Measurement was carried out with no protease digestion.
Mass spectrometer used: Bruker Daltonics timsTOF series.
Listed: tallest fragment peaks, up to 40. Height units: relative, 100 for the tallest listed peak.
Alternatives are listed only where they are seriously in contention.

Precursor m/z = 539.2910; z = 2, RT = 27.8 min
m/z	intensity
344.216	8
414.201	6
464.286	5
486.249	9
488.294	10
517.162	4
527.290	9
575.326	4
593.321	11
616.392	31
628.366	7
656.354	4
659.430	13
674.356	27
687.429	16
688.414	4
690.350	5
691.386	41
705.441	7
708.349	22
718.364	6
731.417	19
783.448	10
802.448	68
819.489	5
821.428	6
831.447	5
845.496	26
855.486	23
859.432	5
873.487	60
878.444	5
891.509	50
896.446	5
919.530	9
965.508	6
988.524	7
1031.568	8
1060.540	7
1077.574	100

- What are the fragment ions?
  1077.57 is prec+ | 802.45 is b7+ | 873.49 is b8+ | 891.51 is y7+ | 674.36 is b6+ | 845.50 is a8+ | 855.49 is b8-H2O+ | 488.29 is int(ARIF) | 527.29 is b5+ | 988.52 is y8-H2O+ | 414.20 is b4+ | 656.35 is b6-H2O+

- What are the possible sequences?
  ADARIFKAW
Assignment confidence: firm, 99%
Could also be: none
Likely also present: EEIDEKIGF, charge 2, m/z 540.27; its peaks: 464.29 is y4+ | 593.32 is y5+ | 708.35 is y6+ | 821.43 is y7+